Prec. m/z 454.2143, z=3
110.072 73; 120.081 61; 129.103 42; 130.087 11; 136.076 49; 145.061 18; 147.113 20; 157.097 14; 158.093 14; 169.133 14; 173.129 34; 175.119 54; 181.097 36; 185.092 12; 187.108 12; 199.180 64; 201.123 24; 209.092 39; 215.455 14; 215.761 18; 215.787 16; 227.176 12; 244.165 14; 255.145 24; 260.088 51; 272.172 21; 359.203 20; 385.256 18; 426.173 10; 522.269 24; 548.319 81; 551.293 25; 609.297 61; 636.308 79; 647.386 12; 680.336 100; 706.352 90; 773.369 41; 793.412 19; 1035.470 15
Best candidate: EPVDFHGGYPSR (confident, 98%)
Molecular formula: C61H85N17O19 | Error: +0.2 ppm | Share of listed intensity explained: 35% | Backbone bonds with an ion: 6 of 11 | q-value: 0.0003 | Source protein: Tyrosinase copper-binding domain-containing protein (LOC100822036, I1I0Y3) | Position in protein: 307-318 | Taxon: Brachypodium distachyon | Measured neutral mass: 1359.621 Da | Order taken from the database: E1-V3, D4-F5, P10-S11
Interpreted peaks:
* 110.072 = imm. H
* 120.081 = imm. F
* 136.076 = imm. Y
* 158.093 = y1-NH3
* 175.119 = y1
* 209.092 = b2-H2O
* 359.203 = y3
* 522.269 = y4
* 636.308 = y6
* 773.369 = y7
* 1035.470 = y9

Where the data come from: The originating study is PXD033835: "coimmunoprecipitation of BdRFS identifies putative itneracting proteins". The sample was prepared from Brachypodium distachyon. Conditions of this sample: material: leaf; health: healthy; extract: co-immunoprecipitation eluate, in-gel trypsin digest. The proteins were cleaved with trypsin. Instrument used: Q Exactive HF. The peak lists were processed by MaxQuant, which moves fragments of known charge to their 1+ m/z.